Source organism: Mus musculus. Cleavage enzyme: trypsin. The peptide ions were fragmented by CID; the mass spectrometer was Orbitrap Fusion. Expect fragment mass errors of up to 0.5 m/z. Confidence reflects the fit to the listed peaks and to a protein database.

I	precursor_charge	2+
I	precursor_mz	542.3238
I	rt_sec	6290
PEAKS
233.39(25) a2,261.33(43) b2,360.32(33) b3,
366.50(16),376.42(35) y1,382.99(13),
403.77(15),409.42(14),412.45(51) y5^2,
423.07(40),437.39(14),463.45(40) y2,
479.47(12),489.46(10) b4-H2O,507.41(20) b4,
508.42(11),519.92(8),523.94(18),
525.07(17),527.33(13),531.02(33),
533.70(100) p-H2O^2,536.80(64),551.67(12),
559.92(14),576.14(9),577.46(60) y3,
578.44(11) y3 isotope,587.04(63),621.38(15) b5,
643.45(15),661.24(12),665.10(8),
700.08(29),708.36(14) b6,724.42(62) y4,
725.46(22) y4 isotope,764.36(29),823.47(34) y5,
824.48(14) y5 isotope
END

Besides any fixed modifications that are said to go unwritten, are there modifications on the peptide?
Yes. Reportable: a TMT 6/10/11-plex tag on K7.

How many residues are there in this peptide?
Residues: 7.

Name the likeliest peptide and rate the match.
* FIVFNSK(+229.16) (prob. 98%)

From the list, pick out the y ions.
y1, y2, y3, y4 and y5.

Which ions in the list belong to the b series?
b2, b3, b4, b5 and b6.